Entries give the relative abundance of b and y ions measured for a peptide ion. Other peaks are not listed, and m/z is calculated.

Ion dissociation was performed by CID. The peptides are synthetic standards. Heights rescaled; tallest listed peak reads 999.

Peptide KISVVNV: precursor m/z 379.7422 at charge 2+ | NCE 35
118.09|150 y(1)
214.65|80 b(4)^2+
232.13|629 y(2)
242.19|110 b(2)
264.18|70 b(5)^2+
321.20|220 b(6)^2+
329.22|60 b(3)
331.20|210 y(3)
428.29|350 b(4)
430.27|60 y(4)
517.30|110 y(5)
527.36|999 b(5)
641.40|989 b(6)

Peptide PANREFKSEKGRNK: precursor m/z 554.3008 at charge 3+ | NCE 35
301.69|67 y(5)^2+
409.73|466 y(7)^2+
422.23|600 b(7)^2+
439.24|133 b(4)
465.74|333 b(8)^2+
474.28|999 y(4)
530.26|400 b(9)^2+
547.31|200 y(9)^2+
568.28|600 b(5)
594.31|466 b(10)^2+
602.37|466 y(5)
689.88|200 y(11)^2+
700.87|200 b(12)^2+
715.35|466 b(6)
731.42|333 y(6)
746.90|266 y(12)^2+
757.89|400 b(13)^2+
782.42|266 y(13)^2+
818.45|466 y(7)
843.45|866 b(7)
1059.52|133 b(9)

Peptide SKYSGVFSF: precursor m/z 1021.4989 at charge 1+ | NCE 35
379.20|90 b(3)
400.19|60 y(3)
466.23|110 b(4)
523.25|70 b(5)
622.32|999 b(6)
643.31|90 y(6)
769.39|939 b(7)
806.37|240 y(7)
856.42|939 b(8)
934.47|30 y(8)

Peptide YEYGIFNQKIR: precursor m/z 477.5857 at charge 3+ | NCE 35
175.12|70 y(1)
288.20|170 y(2)
293.11|280 b(2)
329.70|60 y(5)^2+
403.24|380 y(6)^2+
416.30|30 y(3)
456.18|100 b(3)
459.78|100 y(7)^2+
488.29|70 y(8)^2+
513.20|40 b(4)
544.36|20 y(4)
569.82|999 y(9)^2+
572.28|60 b(9)^2+
626.28|290 b(5)
628.82|30 b(10)^2+
634.34|130 y(10)^2+
658.40|230 y(5)
773.35|60 b(6)
805.47|70 y(6)

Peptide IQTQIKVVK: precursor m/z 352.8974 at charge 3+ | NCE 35
147.11|20 y(1)
242.15|120 b(2)
343.20|30 b(3)
345.25|20 y(3)
406.26|10 b(7)^2+
408.27|999 y(7)^2+
455.79|50 b(8)^2+
471.26|10 b(4)
472.30|360 y(8)^2+
473.34|160 y(4)
586.43|20 y(5)

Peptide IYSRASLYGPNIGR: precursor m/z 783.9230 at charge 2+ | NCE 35
232.14|51 y(2)
277.15|77 b(2)
345.22|51 y(3)
364.19|77 b(3)
388.71|51 y(7)^2+
459.27|77 y(4)
477.76|26 b(8)^2+
488.76|51 y(9)^2+
506.27|51 b(9)^2+
520.29|333 b(4)
524.28|128 y(10)^2+
554.79|102 b(10)^2+
556.32|563 y(5)
591.32|128 b(5)
602.33|179 y(11)^2+
613.34|871 y(6)
645.85|154 y(12)^2+
668.36|128 b(12)^2+
678.36|230 b(6)
696.87|102 b(13)^2+
727.38|256 y(13)^2+
776.40|897 y(7)
791.44|205 b(7)
889.49|307 y(8)
954.50|615 b(8)
976.52|768 y(9)
1011.53|410 b(9)
1047.56|999 y(10)
1108.58|26 b(10)
1203.66|26 y(11)
1222.62|282 b(11)
1290.69|26 y(12)
1335.71|154 b(12)
1392.73|307 b(13)

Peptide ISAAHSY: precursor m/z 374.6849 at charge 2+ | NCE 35
182.08|60 y(1)
201.12|420 b(2)
269.11|60 y(2)
272.16|10 b(3)
274.63|10 y(5)^2+
284.15|20 b(6)^2+
318.14|20 y(6)^2+
343.20|20 b(4)
406.17|30 y(3)
477.21|100 y(4)
480.26|50 b(5)
548.25|999 y(5)
567.29|30 b(6)
635.28|649 y(6)

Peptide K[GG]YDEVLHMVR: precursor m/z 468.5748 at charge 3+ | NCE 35
175.12|90 y(1)
261.12|20 b(3)^2+
271.65|480 y(4)^2+
274.19|120 y(2)
328.19|160 y(5)^2+
375.18|50 b(5)^2+
377.72|240 y(6)^2+
405.23|400 y(3)
406.21|180 b(2)
431.72|40 b(6)^2+
442.24|200 y(7)^2+
500.25|999 b(7)^2+
521.24|110 b(3)
542.29|519 y(4)
565.77|60 b(8)^2+
581.29|340 y(9)^2+
615.30|40 b(9)^2+
650.28|130 b(4)
655.37|130 y(5)
749.35|230 b(5)
754.44|30 y(6)
862.43|130 b(6)
883.48|10 y(7)
998.51|10 y(8)

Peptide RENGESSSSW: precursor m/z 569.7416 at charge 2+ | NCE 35
205.10|402 y(1)
286.15|28 b(2)
292.13|305 y(2)
293.63|42 b(5)^2+
379.16|97 y(3)
400.19|42 b(3)
457.22|28 b(4)
466.19|97 y(4)
467.70|42 b(9)^2+
553.23|236 y(5)
586.26|264 b(5)
673.29|180 b(6)
682.27|14 y(6)
739.29|28 y(7)
760.32|250 b(7)
847.35|430 b(8)
853.33|28 y(8)
934.39|999 b(9)